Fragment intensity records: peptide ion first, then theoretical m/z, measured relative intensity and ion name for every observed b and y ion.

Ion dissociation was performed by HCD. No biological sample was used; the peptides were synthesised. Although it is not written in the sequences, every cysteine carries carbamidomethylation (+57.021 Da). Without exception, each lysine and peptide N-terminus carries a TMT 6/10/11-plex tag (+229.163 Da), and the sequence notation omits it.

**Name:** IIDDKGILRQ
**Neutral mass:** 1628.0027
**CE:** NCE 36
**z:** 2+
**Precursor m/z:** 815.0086
Product m/z|Height|Annotation
1286.763|0.31|y9
1213.756|0.05|b7
1173.679|0.16|y8
1100.672|0.05|b6
1058.652|0.52|y7
1043.650|0.03|b5
943.625|0.88|y6
741.974|0.58|b9 2+
686.392|0.83|b4
663.924|0.16|b8 2+
643.885|0.06|y9 2+
607.381|0.22|b7 2+
587.343|0.04|y8 2+
586.367|0.13|y5
571.365|0.67|b3
550.839|0.09|b6 2+
529.830|0.66|y7 2+
529.346|0.06|y4
522.329|0.05|b5 2+
472.316|1.00|y6 2+
456.338|0.25|b2
416.262|0.09|y3
343.254|0.70|b1
303.178|0.07|y2
147.076|0.06|y1

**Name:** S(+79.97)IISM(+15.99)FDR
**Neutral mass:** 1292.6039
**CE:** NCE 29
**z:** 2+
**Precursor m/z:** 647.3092
Product m/z|Height|Annotation
1119.500|0.13|b7
897.450|0.12|y7
784.366|0.07|y6
671.282|0.22|y5
623.337|0.39|b3
437.214|0.09|y3
397.169|0.38|b1
290.146|0.04|y2
175.119|1.00|y1

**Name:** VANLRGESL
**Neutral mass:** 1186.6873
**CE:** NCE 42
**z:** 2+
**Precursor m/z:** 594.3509
Product m/z|Height|Annotation
859.463|0.35|y8
788.426|0.07|y7
674.383|0.06|y6
627.403|0.40|b4
561.299|0.11|y5
528.804|0.18|b8 2+
514.319|1.00|b3
485.288|0.25|b7 2+
420.766|0.06|b6 2+
400.276|0.41|b2
392.256|0.32|b5 2+
329.239|0.52|b1
219.134|0.44|y2
132.102|0.23|y1

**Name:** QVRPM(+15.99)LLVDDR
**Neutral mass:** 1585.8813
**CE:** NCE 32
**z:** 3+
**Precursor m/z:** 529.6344
Product m/z|Height|Annotation
974.498|0.02|y8
730.409|0.04|y6
706.892|0.27|b10 2+
649.379|0.93|b9 2+
615.337|0.01|y10 2+
613.398|0.03|b3
591.865|0.05|b8 2+
542.331|0.05|b7 2+
504.241|0.06|y4
487.752|0.04|y8 2+
485.789|0.02|b6 2+
457.297|0.03|b2
429.247|0.01|b5 2+
405.173|0.02|y3
358.229|0.04|b1
307.203|0.07|b3 2+
290.146|1.00|y2
175.119|0.41|y1

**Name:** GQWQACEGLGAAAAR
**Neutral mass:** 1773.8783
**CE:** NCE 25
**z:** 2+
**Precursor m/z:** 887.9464
Product m/z|Height|Annotation
1600.774|0.32|b14
1529.737|0.15|b13
1488.701|0.16|y14
1387.663|0.20|b11
1360.643|0.52|y13
1316.625|0.13|b10
1259.604|0.36|b9
1174.563|0.55|y12
1146.520|0.20|b8
1089.499|0.81|b7
1046.505|0.72|y11
975.468|0.49|y10
960.456|0.32|b6
815.437|0.24|y9
800.425|0.46|b5
729.388|0.81|b4
686.394|1.00|y8
629.373|0.08|y7
601.330|0.49|b3
516.289|0.33|y6
459.267|0.11|y5
415.250|0.75|b2
388.230|0.14|y4
317.193|0.18|y3
287.192|0.29|b1
246.156|0.12|y2
175.119|0.70|y1

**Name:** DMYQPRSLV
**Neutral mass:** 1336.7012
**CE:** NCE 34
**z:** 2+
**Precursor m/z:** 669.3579
Product m/z|Height|Annotation
993.519|0.36|y8
864.412|0.03|b5
862.478|0.10|y7
767.360|0.77|b4
699.415|0.07|y6
639.301|0.46|b3
610.818|0.14|b8 2+
571.356|0.27|y5
554.276|0.09|b7 2+
510.760|0.44|b6 2+
497.263|0.04|y8 2+
476.238|0.42|b2
474.303|0.03|y4
345.197|1.00|b1
318.202|0.02|y3
231.170|0.13|y2
118.086|0.03|y1

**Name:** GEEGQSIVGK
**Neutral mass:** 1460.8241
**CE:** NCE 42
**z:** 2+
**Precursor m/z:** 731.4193
Product m/z|Height|Annotation
1175.647|0.01|y9
1086.563|0.03|b9
1046.604|0.04|y8
1029.541|0.11|b8
930.473|0.23|b7
917.562|0.08|y7
860.540|0.02|y6
817.389|0.59|b6
730.357|0.44|b5
645.450|0.12|y4
602.298|0.23|b4
545.277|0.38|b3
532.366|0.53|y3
433.297|1.00|y2
416.234|0.60|b2
376.276|0.43|y1
287.192|0.40|b1